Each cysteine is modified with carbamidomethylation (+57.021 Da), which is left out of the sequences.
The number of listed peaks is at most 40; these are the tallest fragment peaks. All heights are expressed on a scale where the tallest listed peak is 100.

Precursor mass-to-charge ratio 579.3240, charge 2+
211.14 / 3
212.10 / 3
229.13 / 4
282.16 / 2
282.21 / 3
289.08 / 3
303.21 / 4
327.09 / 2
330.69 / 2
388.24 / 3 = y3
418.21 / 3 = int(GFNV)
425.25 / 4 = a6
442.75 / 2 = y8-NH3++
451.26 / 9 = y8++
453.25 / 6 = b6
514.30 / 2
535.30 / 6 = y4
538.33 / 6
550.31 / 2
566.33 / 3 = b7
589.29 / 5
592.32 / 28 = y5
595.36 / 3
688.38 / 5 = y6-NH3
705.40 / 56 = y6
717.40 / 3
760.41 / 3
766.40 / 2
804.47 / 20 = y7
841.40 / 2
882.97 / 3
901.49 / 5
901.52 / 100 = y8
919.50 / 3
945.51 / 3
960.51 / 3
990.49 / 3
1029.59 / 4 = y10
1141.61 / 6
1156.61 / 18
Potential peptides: {"GAGAPVIGFNVR": "99%"}
Modifications: none; Formula: C52H84N16O14; Mass error: -1.6 ppm; Bond coverage: 7 of 11; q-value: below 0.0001; Residues the ladder does not order: G1-A2, G3-A4, N10-R12

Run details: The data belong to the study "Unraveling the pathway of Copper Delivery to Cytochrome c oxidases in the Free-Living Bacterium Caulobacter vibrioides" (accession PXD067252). The sample was sourced from Caulobacter vibrioides NA1000. For digestion, trypsin was used. What were the spectra measured on? timsTOF Pro.